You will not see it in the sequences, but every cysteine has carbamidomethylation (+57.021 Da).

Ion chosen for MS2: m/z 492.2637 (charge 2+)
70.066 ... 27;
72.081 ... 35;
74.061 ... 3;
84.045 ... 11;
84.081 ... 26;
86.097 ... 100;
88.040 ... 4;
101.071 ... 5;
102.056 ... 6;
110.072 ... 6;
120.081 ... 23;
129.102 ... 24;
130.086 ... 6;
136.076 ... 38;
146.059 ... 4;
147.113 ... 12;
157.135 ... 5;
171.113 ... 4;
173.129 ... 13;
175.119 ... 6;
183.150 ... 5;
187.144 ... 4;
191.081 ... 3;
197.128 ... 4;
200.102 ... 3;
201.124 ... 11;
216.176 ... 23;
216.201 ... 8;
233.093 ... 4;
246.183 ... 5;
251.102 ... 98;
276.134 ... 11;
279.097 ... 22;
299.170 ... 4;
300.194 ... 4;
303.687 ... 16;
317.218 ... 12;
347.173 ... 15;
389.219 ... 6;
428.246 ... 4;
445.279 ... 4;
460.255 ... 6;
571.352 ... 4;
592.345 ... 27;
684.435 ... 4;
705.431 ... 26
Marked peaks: 147.11 (y1 +K), 246.18 (y2 +V), 317.22 (y3 +A), 445.28 (y4 +Q), 592.35 (y5 +F), 705.43 (y6 +L), 279.10 (b2 +DY), 129.10 (y1-H2O), 130.09 (y1-NH3), 300.19 (y3-NH3), 428.25 (y4-NH3), 88.04 (a1), 251.10 (a2), 171.11 (internal-AV), 200.10 (internal-QA), 276.13 (internal-FQ), 299.17 (internal-QAV), 347.17 (internal-FQA), 389.22 (internal-LFQ), 460.26 (internal-LFQA), 72.08 (imm. V), 84.05 (imm. Q-NH3), 84.08 (imm. K-NH3), 86.10 (imm. L/I), 101.07 (imm. Q), 120.08 (imm. F), 136.08 (imm. Y)
Proposed peptide: DYLFQAVK
Certainty: firm
Modifications: none
Formula: C47H70N10O13
Error: +0.5 ppm
Matched intensity: 77%
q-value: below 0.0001
Neutral mass: 982.513 Da

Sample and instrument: The biological source of the sample is Streptococcus mutans serotype C. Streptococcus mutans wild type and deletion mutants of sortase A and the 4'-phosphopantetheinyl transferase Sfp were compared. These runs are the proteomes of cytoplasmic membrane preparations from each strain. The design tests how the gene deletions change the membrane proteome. Experimental condition: material: cytoplasmic membrane; medium: Terleckyj defined medium; genotype: wild type. Cleavage enzyme: trypsin. MS/MS acquired on Q Exactive HF.